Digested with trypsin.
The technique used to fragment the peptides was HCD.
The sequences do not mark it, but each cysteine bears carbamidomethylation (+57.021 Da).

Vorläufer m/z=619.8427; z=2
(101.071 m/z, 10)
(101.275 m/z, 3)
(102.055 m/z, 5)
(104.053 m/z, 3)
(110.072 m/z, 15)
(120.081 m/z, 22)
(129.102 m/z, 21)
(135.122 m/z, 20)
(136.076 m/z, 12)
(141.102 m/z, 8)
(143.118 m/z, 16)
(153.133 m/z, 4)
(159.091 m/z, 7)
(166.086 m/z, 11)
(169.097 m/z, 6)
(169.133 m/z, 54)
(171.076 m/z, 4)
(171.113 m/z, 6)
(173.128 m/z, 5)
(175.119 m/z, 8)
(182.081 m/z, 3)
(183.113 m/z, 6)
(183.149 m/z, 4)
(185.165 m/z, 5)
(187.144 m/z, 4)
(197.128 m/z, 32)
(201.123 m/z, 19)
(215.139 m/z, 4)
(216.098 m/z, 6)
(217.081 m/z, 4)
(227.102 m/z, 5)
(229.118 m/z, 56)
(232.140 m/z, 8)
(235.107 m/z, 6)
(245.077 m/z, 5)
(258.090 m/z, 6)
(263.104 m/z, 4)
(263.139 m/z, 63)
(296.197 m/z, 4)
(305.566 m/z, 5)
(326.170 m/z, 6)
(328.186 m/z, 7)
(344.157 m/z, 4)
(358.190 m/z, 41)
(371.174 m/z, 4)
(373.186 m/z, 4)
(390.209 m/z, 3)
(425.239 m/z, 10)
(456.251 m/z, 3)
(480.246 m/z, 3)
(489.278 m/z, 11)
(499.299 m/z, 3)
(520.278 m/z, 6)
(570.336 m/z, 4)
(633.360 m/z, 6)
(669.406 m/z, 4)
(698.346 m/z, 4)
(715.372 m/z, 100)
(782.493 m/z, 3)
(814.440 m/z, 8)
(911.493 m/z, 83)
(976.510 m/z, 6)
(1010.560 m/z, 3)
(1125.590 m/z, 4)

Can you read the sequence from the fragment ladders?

The precursor ion (m/z 619.8427, charge 2+) has a neutral mass of 1237.671 Da.

Beginning at water plus a proton (19.018), read the y ions from the C-terminus:
y1 175.119: +156.101 = R
y3 390.209: +215.090 = a gap (could be N + T, or Q + S, in either order)
y4 489.278: +99.069 = V
y6 715.372: +226.094 = a gap (could be E + P, in either order)
y7 814.440: +99.068 = V
y8 911.493: +97.053 = P
y9 1010.560: +99.067 = V
y10 1125.590: +115.030 = D
Gap from the last y ion to MH+: 113.09 = L/I

b ions: N-terminus first, starting mass one proton (1.007):
b2 229.118: +228.111 = a gap (could be D + L/I, or E + V, or M + P, in either order)
b3 328.186: +99.068 = V
b4 425.239: +97.053 = P

These singly charged ions give only part of the sequence: LDVPV[226.094 Da]V[215.090 Da]R. Read L as L or I.

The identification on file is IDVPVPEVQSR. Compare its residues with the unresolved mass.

PE weighs 226.095, for the gap of 226.094.
QS weighs 215.091, for the gap of 215.090.
The peptide's calculated mass is 1237.667 Da.

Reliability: 99%
Assigned peaks: y1 175.12; y3 390.21; y4 489.28; y6 715.37; y6 2+ 358.19; y7 814.44; y8 911.49; y8 2+ 456.25; y9 1010.56; y10 1125.59; b2 229.12; b3 328.19; b4 425.24; y3-NH3 373.19; y6-NH3 698.35; a2 201.12; VP-CO internal 169.13; VP internal 197.13; QS internal 216.10; PE internal 227.10; VPV internal 296.20; VPE internal 326.17; Q immonium 101.07; E immonium 102.06